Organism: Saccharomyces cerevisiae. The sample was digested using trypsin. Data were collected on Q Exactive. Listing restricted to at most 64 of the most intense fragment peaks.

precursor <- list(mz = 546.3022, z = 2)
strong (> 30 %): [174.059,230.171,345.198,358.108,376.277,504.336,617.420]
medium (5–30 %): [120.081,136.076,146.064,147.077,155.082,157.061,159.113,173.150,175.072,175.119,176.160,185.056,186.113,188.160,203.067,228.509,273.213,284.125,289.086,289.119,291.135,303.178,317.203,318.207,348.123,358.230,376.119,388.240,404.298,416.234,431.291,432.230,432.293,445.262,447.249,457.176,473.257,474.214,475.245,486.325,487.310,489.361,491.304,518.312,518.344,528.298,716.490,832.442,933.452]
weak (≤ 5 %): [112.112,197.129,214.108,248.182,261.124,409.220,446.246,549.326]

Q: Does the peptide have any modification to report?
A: Yes, it bears acetylation on the N-terminus and a TMT 6/10/11-plex tag on K7.

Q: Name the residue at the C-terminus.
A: Lysine [K].

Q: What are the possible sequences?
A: [+42.0106]-MDSVIQK[+229.1629] (almost certain)

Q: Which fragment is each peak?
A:
376.277 y1
504.336 y2
617.420 y3
716.490 y4
174.059 b1
289.086 b2
376.119 b3
486.325 y2-H2O
487.310 y2-NH3
358.108 b3-H2O
457.176 b4-H2O
146.064 a1
348.123 a3
230.171 whole tag

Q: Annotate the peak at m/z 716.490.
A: The identity of the m/z 716.490 peak is y4: the last 4 residues (VIQK), charge 1+.

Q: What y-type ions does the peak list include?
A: y1, y2, y3 and y4.

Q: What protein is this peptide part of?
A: 60S ribosome subunit biogenesis protein NOP8 (NOP8, Q08287), residues 1 to 7.

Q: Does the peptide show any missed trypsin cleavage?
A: The peptide contains none.